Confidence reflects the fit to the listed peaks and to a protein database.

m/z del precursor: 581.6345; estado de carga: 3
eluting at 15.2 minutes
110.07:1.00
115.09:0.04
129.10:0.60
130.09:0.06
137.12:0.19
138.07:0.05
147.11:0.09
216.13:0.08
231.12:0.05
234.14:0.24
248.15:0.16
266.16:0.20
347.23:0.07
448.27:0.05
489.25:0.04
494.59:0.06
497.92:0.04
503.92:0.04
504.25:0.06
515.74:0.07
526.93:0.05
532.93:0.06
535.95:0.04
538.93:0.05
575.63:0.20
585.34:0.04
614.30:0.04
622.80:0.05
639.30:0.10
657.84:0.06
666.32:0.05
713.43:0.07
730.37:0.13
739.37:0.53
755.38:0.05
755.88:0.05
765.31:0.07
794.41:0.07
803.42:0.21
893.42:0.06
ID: HKYSGREGDKHTLSK [near certain, 99%]
Monoisotopic mass: 1741.8860 Da | Error: -2.5 ppm | Matched intensity: 81% | Bond coverage: 9 of 14 | Protein's organism: Homo sapiens | Observed mass: 1741.882 Da
Peaks accounted for: 110.07 imm H, 129.10 y1-H2O, 739.37 y13^2+, 234.14 y2, 803.42 y14^2+, 575.63 precursor-H2O^3+, 266.16 b2, 248.15 b2-H2O, 730.37 y13-H2O^2+, 639.30 b11-H2O^2+, 147.11 y1, 216.13 y2-H2O, 347.23 y3, 515.74 b9^2+, 794.41 y14-H2O^2+, 713.43 y6, 657.84 y12^2+, 130.09 y1-NH3, 448.27 y4, 755.88 b13^2+ isotope, 755.38 b13^2+, 585.34 y5, 535.95 y14^3+

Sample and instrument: Sample from Homo sapiens. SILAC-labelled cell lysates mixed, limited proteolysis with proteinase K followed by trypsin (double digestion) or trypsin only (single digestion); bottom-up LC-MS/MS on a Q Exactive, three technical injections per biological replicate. The peptide ions were fragmented by HCD.